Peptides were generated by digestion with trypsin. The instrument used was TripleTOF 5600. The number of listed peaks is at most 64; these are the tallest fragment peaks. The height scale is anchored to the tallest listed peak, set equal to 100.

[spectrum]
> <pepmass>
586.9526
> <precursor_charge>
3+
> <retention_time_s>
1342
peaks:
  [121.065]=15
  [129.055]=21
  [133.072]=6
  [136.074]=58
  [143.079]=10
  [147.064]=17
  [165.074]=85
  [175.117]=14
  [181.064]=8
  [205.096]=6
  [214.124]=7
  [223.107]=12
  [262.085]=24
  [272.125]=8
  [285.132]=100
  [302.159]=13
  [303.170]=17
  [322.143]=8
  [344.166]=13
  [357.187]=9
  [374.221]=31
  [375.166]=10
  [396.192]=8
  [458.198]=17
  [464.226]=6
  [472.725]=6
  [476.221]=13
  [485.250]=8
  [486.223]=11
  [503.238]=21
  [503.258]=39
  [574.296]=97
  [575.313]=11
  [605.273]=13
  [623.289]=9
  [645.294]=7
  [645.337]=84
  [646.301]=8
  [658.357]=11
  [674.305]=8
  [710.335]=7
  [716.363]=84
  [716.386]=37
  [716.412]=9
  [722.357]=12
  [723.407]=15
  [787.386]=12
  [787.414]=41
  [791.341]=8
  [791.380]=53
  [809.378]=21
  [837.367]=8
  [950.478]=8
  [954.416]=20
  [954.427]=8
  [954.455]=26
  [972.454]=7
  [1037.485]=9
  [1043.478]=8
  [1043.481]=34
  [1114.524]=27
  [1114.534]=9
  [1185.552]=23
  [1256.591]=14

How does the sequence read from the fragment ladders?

The precursor has m/z 586.9526 and charge 3+, which gives a neutral mass of 1757.836 Da.

Here is the y series, read from the C-terminus and starting from water plus a proton (19.018):
y1 175.117: +156.099 = R
y2 303.170: +128.053 = Q
y3 374.221: +71.051 = A
y4 503.258: +129.037 = E
y5 574.296: +71.038 = A
y6 645.337: +71.041 = A
y7 716.363: +71.026 = A
y8 787.414: +71.051 = A
y9 950.478: +163.064 = Y
MH+ - last y ion: 808.37 = a gap, left open

b ions: N-terminus first, starting mass one proton (1.007):
b2 262.085: +261.078 = a gap that fits C(+57.02) + T, or M(+15.99) + N (order open)
b3 375.166: +113.081 = L/I
b4 476.221: +101.055 = T
b5 623.289: +147.068 = F
b6 722.357: +99.068 = V
b7 809.378: +87.021 = S
b8 972.454: +163.076 = Y
b9 1043.481: +71.027 = A
b10 1114.524: +71.043 = A
b11 1185.552: +71.028 = A
b12 1256.591: +71.039 = A

Result: [261.078]LTFVSYAAAAEAQR, incomplete where a mass is shown. L stands for leucine or isoleucine, which have the same mass.

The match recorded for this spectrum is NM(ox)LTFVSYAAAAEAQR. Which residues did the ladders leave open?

NM(ox) accounts for the 261.078 gap (calc. 261.078).
Calculated mass 1757.841 Da; observed 1757.836 Da.

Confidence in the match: 0.99
Annotated peaks: imm Y = 136.074; internal AA = 143.079; y1 = 175.117; b2 = 262.085; internal AAE = 272.125; y2 = 303.170; internal SYA = 322.143; y3-NH3 = 357.187; y3 = 374.221; b3 = 375.166; b4-H2O = 458.198; b4 = 476.221; y4-H2O = 485.250; y4-NH3 = 486.223; y4 = 503.258; y5 = 574.296; b5-H2O = 605.273; b5 = 623.289; y6 = 645.337; b6-CH4SO = 658.357; y7 = 716.363; b6 = 722.357; y8 = 787.414; b7-H2O = 791.380; b7 = 809.378; y9 = 950.478; b8-H2O = 954.427; b8 = 972.454; y10 = 1037.485; b9 = 1043.481; b10 = 1114.524; b11 = 1185.552; b12 = 1256.591